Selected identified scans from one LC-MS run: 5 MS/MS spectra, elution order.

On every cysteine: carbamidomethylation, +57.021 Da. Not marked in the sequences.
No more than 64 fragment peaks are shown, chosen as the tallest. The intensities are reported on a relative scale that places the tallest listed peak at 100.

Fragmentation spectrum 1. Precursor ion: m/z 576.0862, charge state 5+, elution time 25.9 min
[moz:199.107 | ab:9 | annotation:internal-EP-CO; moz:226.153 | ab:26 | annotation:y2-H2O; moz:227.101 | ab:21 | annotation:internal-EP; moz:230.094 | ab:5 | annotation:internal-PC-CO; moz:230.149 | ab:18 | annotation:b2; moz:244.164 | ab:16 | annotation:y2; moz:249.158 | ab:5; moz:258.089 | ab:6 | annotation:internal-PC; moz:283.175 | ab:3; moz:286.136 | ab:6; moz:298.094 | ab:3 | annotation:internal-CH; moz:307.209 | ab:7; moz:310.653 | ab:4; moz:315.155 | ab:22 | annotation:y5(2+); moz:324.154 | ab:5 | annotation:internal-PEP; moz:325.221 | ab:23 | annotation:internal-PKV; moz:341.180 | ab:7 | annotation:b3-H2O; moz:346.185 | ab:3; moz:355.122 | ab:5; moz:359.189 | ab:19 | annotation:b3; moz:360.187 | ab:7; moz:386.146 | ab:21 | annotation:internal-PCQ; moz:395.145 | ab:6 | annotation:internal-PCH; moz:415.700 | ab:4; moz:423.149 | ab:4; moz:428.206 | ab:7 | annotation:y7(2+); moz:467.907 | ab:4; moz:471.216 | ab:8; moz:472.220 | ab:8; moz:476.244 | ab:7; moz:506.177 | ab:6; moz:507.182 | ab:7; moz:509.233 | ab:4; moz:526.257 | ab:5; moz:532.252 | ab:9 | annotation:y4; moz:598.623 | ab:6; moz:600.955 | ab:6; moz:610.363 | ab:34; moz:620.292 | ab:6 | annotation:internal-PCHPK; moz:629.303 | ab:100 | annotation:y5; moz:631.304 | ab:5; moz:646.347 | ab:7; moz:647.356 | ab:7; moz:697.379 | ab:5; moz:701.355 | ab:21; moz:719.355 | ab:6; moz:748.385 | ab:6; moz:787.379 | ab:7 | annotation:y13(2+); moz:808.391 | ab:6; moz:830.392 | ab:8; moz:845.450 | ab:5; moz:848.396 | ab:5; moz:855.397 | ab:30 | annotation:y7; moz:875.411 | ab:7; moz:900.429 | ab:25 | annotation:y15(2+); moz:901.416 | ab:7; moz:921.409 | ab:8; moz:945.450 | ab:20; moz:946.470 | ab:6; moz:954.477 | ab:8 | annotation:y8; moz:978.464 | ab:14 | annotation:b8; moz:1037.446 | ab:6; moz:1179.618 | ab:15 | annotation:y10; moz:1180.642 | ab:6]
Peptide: TKEPCHPKVPEPCHPKVPEPCQPK
Reliability: probable
Order not shown by the fragments: T1-K2, P4-K8, P10-E11, P12-H14, P15-K16, P18-E19, C21-Q22, P23-K24

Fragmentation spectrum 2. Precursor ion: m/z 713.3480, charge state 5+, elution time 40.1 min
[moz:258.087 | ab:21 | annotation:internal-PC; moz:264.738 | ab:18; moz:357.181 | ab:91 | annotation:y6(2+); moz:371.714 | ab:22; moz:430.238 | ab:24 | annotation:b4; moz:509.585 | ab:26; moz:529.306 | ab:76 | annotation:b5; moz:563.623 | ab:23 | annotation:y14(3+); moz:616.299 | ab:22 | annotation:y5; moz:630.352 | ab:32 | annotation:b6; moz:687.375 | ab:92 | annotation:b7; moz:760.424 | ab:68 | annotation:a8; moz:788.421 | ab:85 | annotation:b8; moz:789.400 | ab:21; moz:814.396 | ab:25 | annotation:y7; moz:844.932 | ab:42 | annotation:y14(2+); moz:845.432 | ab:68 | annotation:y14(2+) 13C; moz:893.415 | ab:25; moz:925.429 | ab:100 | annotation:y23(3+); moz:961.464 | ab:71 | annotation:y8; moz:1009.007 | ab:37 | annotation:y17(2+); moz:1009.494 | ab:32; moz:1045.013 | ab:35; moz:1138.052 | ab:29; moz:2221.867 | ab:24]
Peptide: RATTVTGTPCQDWAAQEPHRHSIFTPETNPR isolated at M+1
Reliability: probable
Protein's organism: Homo sapiens; Order not shown by the fragments: R1-T4, P9-A14, A15-E17, P18-I23, E27-R31

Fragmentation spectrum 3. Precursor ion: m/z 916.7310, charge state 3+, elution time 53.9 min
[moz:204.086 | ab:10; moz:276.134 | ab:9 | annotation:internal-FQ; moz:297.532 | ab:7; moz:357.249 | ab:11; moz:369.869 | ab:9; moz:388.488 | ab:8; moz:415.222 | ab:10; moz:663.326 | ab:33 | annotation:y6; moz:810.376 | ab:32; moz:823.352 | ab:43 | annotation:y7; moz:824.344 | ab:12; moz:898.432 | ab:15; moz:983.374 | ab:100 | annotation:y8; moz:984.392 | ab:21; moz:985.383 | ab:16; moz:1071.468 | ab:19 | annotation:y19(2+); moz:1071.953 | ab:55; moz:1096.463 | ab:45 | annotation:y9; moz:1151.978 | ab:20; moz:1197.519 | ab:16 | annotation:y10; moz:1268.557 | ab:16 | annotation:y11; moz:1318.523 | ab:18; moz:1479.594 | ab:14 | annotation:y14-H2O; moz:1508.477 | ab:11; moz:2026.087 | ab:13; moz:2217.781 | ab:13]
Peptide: IGFQCPERFDGGDATICCGSCALR isolated at M+1
Reliability: probable
Protein's organism: Homo sapiens; Order not shown by the fragments: I1-C5, P6-D13, G19-R24

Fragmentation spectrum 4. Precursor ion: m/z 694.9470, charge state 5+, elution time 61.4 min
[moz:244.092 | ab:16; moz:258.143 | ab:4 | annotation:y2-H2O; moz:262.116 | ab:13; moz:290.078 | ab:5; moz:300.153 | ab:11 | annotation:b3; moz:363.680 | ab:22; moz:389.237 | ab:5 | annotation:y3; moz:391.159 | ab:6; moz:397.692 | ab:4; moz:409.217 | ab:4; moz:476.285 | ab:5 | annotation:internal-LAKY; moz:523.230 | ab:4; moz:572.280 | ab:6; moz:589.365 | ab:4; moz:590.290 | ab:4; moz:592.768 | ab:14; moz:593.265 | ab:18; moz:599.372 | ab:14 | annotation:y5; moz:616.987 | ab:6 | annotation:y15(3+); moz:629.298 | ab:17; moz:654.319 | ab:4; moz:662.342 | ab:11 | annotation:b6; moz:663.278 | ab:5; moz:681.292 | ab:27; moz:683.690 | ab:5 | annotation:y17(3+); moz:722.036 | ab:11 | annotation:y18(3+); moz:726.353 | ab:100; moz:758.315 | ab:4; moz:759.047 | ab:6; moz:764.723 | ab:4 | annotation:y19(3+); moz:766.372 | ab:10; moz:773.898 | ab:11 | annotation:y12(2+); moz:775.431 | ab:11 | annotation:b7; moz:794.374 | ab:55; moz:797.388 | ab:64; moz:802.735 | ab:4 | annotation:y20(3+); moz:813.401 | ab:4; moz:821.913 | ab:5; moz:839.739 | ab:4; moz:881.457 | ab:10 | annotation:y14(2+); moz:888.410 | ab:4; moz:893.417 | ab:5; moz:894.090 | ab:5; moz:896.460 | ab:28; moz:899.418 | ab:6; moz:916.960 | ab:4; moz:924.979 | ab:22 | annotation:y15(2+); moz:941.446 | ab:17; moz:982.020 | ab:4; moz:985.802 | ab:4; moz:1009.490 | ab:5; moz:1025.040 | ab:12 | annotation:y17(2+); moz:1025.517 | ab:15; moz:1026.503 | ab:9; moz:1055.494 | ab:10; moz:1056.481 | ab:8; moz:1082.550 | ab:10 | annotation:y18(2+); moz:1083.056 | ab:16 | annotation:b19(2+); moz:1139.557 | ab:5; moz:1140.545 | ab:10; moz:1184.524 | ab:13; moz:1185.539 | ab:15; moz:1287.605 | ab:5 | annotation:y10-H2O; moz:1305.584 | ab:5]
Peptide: ADLAKYICENQDSISSKLKECCEKPLLEK isolated at M+1
Reliability: probable
Protein's organism: Homo sapiens; Order not shown by the fragments: A1-L3, A4-Y6, C8-E9, S13-I14, S16-K17, L18-K19, E20-K24, P25-L26, L27-K29

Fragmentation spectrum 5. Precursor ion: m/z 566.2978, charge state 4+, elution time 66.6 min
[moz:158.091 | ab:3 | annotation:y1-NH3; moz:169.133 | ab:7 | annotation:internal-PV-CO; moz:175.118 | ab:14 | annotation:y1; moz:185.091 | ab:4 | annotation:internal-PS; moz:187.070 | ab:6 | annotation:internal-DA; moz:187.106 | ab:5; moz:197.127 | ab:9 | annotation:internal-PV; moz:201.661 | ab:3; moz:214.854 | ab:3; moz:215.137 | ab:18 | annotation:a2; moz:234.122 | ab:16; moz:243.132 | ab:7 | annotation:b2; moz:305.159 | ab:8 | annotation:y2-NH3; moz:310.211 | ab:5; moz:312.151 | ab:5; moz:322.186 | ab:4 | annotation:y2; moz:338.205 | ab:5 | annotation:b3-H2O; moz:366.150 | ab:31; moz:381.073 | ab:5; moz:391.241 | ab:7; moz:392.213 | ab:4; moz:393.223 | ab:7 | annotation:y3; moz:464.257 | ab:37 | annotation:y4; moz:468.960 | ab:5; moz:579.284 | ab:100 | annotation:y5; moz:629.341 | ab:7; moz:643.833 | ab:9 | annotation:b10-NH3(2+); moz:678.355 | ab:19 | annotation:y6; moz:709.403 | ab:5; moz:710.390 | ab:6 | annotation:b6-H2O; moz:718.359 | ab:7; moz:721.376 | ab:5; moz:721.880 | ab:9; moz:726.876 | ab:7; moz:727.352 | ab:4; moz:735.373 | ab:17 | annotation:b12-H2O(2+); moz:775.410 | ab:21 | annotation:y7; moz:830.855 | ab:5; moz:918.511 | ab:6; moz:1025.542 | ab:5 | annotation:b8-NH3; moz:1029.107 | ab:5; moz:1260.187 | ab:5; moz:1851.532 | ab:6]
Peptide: ELISERWKNFPSPVDAAFR
Reliability: probable
Protein's organism: Homo sapiens; Order not shown by the fragments: E1-L2, I3-S12

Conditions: Sample: Homo sapiens. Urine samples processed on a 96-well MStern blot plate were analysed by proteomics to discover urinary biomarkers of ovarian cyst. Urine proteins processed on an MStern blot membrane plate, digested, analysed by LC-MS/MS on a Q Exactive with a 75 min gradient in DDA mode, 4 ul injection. The sample: material: urine; method: MStern blot, Q Exactive, 75 min gradient, DDA. Enzyme used for proteolysis: trypsin. Tandem mass spectra were obtained by HCD.